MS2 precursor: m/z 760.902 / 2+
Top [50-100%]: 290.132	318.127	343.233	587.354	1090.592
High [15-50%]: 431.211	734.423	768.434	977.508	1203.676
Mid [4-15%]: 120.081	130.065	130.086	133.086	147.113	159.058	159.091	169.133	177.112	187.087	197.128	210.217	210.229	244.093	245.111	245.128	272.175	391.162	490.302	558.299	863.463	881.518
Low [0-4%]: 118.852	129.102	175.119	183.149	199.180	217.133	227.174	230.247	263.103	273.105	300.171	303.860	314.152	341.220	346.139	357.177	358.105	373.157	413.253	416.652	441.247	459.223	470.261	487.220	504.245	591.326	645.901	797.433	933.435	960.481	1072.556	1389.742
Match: MWILNEFPFPVK, 99%
Mods: none; Molecular formula: C76H109N15O16S; Calculated mass: 1519.7897 Da; Bond coverage: 9 of 11; Protein: Uncharacterized protein (NVIE_027290, A0A060HPE4); Protein's organism: Nitrososphaera viennensis; Precursor neutral mass: 1519.789 Da; Stretches of unproven order: M1-W2, P10-V11
Matched peaks: 120.081 (imm(F)); 129.102 (y1-18); 130.086 (y1-17); 147.113 (y1); 159.091 (imm(W)); 169.133 (int(PV-28)); 197.128 (int(PV)); 199.180 (int(IL-28)); 217.133 (int(FP-28)); 227.174 (int(IL)); 244.093 (int(NE)); 245.128 (int(FP)); 272.175 (int(WI-28)); 290.132 (a2); 300.171 (int(WI)); 318.127 (b2); 341.220 (int(ILN)); 343.233 (y3); 357.177 (int(LNE)); 391.162 (int(NEF)); 413.253 (int(WIL)); 431.211 (b3); 441.247 (int(PFPV)); 470.261 (int(ILNE)); 490.302 (y4); 504.245 (int(LNEF)); 587.354 (y5); 734.423 (y6); 863.463 (y7); 960.481 (y8-17); 977.508 (y8); 1090.592 (y9); 1203.676 (y10)

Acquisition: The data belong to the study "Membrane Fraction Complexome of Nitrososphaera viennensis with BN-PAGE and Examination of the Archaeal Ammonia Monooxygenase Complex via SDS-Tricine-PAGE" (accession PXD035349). Sampled organism(s): Nitrososphaera viennensis EN76. The proteins underwent trypsin digestion. Data were collected on Q Exactive HF. These are deconvoluted peaks, so an ion of higher charge, the precursor included, can appear at its 1+ m/z.